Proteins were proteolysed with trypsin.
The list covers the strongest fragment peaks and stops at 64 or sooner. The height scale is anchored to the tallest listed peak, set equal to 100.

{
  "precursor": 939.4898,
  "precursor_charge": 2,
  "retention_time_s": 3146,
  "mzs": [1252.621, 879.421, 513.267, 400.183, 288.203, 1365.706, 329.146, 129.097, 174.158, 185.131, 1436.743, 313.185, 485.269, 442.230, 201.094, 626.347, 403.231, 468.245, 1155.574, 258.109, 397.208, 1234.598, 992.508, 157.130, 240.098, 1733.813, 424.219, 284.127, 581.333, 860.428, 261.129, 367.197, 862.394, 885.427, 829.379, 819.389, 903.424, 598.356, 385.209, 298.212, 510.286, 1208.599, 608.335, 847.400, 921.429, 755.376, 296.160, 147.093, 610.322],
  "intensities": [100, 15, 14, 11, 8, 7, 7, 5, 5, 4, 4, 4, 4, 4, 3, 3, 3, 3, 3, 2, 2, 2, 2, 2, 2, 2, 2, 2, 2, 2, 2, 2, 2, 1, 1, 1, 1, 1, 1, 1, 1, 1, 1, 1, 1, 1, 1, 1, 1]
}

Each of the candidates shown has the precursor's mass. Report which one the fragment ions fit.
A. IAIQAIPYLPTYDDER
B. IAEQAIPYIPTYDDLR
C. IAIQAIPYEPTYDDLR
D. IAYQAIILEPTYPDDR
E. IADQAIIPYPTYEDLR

Candidate B. Ion types: b and y; matched: 2 for A, 12 for B, 5 for C, 1 for D and 3 for E.

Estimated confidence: 0.99
Peak identities:
  1252.62 y10
  879.42 y7
  513.27 b5
  400.18 internal-AEQA
  288.20 y2
  1365.71 y11
  329.15 internal-AEQ
  185.13 b2
  1436.74 y12
  313.19 internal-QAI
  485.27 a5
  442.23 b4
  626.35 b6
  403.23 y3
  1155.57 y9
  258.11 internal-EQ
  992.51 y8
  240.10 internal-EQ-H2O
  424.22 b4-H2O
  862.39 y7-NH3
  598.36 a6
  608.34 b6-H2O
  296.16 b3-H2O